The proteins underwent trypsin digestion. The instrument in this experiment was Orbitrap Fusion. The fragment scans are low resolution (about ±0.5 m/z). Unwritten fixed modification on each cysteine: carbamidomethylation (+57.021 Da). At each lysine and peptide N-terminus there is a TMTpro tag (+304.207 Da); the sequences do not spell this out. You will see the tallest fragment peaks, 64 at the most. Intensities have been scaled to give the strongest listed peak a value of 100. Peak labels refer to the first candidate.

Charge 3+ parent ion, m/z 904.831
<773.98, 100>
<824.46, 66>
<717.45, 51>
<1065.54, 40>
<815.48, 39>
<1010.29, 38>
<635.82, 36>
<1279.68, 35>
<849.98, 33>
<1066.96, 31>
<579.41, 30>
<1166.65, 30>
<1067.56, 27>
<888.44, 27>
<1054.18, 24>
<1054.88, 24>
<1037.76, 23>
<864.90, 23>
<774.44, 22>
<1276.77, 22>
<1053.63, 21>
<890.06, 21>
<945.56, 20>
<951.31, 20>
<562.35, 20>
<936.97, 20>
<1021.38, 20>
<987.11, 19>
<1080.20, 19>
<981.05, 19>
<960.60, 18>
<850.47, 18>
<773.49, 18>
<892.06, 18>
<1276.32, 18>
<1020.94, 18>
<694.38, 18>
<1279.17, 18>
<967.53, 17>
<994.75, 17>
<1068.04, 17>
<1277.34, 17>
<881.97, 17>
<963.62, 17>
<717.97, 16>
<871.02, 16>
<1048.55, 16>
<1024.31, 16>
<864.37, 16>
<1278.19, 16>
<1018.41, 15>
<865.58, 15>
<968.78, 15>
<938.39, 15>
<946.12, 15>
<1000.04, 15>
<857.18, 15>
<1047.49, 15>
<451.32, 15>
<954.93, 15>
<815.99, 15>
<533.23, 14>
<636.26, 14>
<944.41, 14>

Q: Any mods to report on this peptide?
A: Nope.

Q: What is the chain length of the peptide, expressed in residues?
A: It has 14 residues.

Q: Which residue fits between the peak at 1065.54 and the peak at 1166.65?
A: That is a gap of 101.11, so it matches threonine (T) (residue mass 101.05).

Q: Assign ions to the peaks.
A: y1 +K at 451.32, y2 +Q at 579.41, y3 +D at 694.38, y6 +CPN at 1065.54, y7 +T at 1166.65, y8 +L at 1279.68, b5^2+ at 635.82, b6^2+ +Y at 717.45, b7^2+ +L at 773.98, b8^2+ +T at 824.46, b11^2+ +CPN at 1010.29, b12^2+ +D at 1067.56, y2-NH3 at 562.35, y6-NH3 at 1048.55, b8-H2O^2+ at 815.48

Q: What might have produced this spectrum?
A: KYEIQYLTCPNDQK
Confidence in the match: very strong, 98%
Alternative assignments: none in contention